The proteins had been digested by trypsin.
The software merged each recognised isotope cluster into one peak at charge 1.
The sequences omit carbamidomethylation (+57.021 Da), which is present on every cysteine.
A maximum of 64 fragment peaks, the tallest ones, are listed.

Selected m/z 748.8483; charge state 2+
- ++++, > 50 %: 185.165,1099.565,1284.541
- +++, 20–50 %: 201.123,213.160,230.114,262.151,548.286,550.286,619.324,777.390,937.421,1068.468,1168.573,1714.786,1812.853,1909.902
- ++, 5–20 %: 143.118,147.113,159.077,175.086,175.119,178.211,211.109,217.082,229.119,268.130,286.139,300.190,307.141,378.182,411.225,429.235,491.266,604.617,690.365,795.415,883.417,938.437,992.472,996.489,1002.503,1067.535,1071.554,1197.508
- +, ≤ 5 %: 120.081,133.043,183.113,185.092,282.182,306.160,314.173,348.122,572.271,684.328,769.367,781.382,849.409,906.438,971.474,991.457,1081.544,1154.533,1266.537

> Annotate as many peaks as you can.
147.113 [y1] | 307.141 [y2] | 378.182 [y3] | 491.266 [y4] | 548.286 [y5] | 619.324 [y6] | 690.365 [y7] | 777.390 [y8] | 937.421 [y9] | 1068.468 [y10] | 1197.508 [y11] | 1284.541 [y12] | 213.160 [b2] | 300.190 [b3] | 429.235 [b4] | 1266.537 [y12-18] | 282.182 [b3-18] | 411.225 [b4-18] | 185.165 [a2] | 159.077 [int. SA] | 183.113 [int. IS-18] | 201.123 [int. IS] | 217.082 [int. SE] | 230.114 [int. SAA] | 348.122 [int. SEM] | 133.043 [Imm-C(cam)]

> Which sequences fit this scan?
- VISEMCSAAGLACK 0.99